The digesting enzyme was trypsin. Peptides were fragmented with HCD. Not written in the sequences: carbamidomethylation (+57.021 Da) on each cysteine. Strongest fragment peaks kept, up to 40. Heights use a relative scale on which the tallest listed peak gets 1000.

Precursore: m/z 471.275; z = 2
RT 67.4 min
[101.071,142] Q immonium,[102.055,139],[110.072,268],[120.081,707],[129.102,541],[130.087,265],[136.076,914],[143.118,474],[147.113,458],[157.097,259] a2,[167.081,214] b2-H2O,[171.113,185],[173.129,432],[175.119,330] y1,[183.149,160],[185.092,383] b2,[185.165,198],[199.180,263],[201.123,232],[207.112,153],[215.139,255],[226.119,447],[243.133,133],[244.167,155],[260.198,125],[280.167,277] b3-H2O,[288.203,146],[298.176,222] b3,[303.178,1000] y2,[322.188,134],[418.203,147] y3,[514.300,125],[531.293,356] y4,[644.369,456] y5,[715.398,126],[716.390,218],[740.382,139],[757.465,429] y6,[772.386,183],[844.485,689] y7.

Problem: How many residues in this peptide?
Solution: 8 residues.

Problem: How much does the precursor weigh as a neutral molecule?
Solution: Take the m/z, subtract 1.00728, multiply what remains by 2, and you get 940.535 Da.

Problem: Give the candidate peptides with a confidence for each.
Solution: PSLLLDQR
Match probability: 99%
Alternatives: none close

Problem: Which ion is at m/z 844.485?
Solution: The ion y7 gives the peak at m/z 844.485; it corresponds to the last 7 residues (SLLLDQR), charge 1+.

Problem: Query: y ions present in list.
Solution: y1, y2, y3, y4, y5, y6 and y7.

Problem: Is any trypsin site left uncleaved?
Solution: There are none.

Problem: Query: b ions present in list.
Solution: b2 and b3.